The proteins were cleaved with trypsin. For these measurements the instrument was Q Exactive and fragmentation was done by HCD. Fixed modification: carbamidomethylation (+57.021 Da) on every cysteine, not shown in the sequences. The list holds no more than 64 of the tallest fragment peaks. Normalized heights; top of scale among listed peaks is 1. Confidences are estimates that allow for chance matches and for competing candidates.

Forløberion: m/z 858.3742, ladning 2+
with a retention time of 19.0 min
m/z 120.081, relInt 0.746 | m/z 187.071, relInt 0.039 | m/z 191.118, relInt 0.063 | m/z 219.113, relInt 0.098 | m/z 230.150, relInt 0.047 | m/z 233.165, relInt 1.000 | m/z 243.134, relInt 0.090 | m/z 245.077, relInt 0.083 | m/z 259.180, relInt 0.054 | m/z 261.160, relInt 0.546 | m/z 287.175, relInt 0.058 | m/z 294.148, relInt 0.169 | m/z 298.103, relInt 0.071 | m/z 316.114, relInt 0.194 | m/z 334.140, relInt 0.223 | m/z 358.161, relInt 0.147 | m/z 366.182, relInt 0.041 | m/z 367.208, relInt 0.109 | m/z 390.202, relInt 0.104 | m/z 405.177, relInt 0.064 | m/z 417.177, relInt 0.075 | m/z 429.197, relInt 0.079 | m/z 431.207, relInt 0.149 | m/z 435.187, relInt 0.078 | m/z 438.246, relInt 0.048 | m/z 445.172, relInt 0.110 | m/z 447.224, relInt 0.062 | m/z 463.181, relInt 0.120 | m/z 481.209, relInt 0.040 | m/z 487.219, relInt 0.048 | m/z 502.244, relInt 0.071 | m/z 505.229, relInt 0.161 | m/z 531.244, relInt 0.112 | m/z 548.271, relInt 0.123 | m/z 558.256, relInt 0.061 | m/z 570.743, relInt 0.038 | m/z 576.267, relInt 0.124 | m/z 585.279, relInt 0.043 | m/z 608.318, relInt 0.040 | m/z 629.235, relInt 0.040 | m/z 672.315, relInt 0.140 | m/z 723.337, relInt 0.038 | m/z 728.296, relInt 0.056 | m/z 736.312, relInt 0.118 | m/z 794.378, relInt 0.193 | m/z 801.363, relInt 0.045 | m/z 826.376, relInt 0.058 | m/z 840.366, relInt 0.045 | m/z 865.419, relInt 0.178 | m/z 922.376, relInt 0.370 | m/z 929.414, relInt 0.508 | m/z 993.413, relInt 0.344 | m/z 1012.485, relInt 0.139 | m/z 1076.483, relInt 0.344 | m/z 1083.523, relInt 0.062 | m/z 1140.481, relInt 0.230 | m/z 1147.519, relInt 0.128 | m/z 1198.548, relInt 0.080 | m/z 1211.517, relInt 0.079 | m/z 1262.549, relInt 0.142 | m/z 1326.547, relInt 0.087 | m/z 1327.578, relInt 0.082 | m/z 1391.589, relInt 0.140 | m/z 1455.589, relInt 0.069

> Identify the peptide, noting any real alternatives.
FLEDAFAGESM(+15.99)AHM(+15.99)K
Match probability: 0.99

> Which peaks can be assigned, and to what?
- immonium F, 120.081
- internal DA, 187.071
- internal AF-CO, 191.118
- internal AF, 219.113
- y(2)-CH4SO, 230.150
- a(2), 233.165
- internal LE, 243.134
- internal ED, 245.077
- b(2), 261.160
- y(2), 294.148
- internal EDA-H2O, 298.103
- internal EDA, 316.114
- internal DAF, 334.140
- internal LED, 358.161
- y(3)-CH4SO, 367.208
- b(3), 390.202
- internal DAFA, 405.177
- internal LEDA, 429.197
- y(3), 431.207
- y(4)-CH4SO, 438.246
- internal EDAF, 463.181
- b(4)-H2O, 487.219
- y(4), 502.244
- b(4), 505.229
- a(5), 548.271
- b(5)-H2O, 558.256
- y(10)^2+, 570.743
- b(5), 576.267
- y(5)-CH4SO, 585.279
- y(6)-CH4SO, 672.315
- b(6), 723.337
- y(13)^2+, 728.296
- y(6), 736.312
- b(7), 794.378
- parent-CH4SO^2+, 826.376
- y(8), 922.376
- y(9)-CH4SO, 929.414
- y(9), 993.413
- y(10)-CH4SO, 1076.483
- y(10), 1140.481
- y(11)-CH4SO, 1147.519
- y(11), 1211.517
- y(12)-CH4SO, 1262.549
- y(12), 1326.547
- y(13)-CH4SO, 1391.589
- y(13), 1455.589

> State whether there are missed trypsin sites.
There are none.

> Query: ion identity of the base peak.
mz=233.165; ion=a(2); description=the first 2 residues (FL), charge 1+, minus CO

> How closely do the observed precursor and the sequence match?
The calculated m/z comes out at 858.3738, for an error of +0.4 ppm.